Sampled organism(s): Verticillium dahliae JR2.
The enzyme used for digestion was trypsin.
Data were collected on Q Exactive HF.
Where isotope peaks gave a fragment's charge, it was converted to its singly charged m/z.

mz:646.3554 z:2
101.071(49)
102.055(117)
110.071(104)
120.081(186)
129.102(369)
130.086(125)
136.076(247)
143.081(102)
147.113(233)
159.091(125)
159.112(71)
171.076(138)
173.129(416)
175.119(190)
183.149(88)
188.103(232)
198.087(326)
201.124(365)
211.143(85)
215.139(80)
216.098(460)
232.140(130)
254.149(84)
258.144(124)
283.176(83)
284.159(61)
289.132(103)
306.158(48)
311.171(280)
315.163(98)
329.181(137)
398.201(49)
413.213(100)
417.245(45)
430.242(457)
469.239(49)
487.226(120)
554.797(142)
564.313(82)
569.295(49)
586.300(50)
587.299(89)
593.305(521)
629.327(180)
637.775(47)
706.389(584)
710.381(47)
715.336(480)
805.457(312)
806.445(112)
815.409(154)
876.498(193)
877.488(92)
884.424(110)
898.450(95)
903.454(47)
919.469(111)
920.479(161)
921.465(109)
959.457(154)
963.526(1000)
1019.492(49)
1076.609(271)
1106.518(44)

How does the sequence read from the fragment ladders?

The precursor at m/z 646.3554 with charge 2+ has a neutral mass of 1290.696 Da.

From the C-terminus, the y series, with water plus one proton (19.018) as its origin:
y1 175.119: +156.101 = R
y2 232.140: +57.021 = G
y4 430.242: +198.102 = a gap that fits P + T (order open)
y5 593.305: +163.063 = Y
y6 706.389: +113.084 = L/I
y7 805.457: +99.068 = V
y8 876.498: +71.041 = A
y9 963.526: +87.028 = S
y10 1076.609: +113.083 = L/I
MH+ exceeds the last y ion by 215.09, corresponding to a gap that fits N + T, or Q + S (order open)

From the N-terminus, the b series, with one proton (1.007) as its origin:
b2 216.098: +215.091 = a gap that fits N + T, or Q + S (order open)
b3 329.181: +113.083 = L/I

Together the steps give [gap 215.091]LSAVLY[gap 198.102]GR, with each open stretch written as its mass. Read L as L or I.

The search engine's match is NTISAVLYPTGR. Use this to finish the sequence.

215.091 Da is NT, whose residues add up to 215.091.
198.102 Da is PT, whose residues add up to 198.100.
Total: 1290.693 Da calculated, 1290.696 Da from the precursor.

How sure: confident
What each peak is:
m/z 136.076: immonium Y
m/z 173.129: int(IS-CO)
m/z 175.119: y1
m/z 188.103: a2
m/z 198.087: b2-H2O
m/z 201.124: int(IS)
m/z 215.139: int(TI)
m/z 216.098: b2
m/z 232.140: y2
m/z 258.144: int(SAV)
m/z 311.171: b3-H2O
m/z 329.181: b3
m/z 398.201: b4-H2O
m/z 413.213: y4-NH3
m/z 430.242: y4
m/z 469.239: b5-H2O
m/z 569.295: b6-NH3
m/z 593.305: y5
m/z 706.389: y6
m/z 805.457: y7
m/z 876.498: y8
m/z 963.526: y9
m/z 1076.609: y10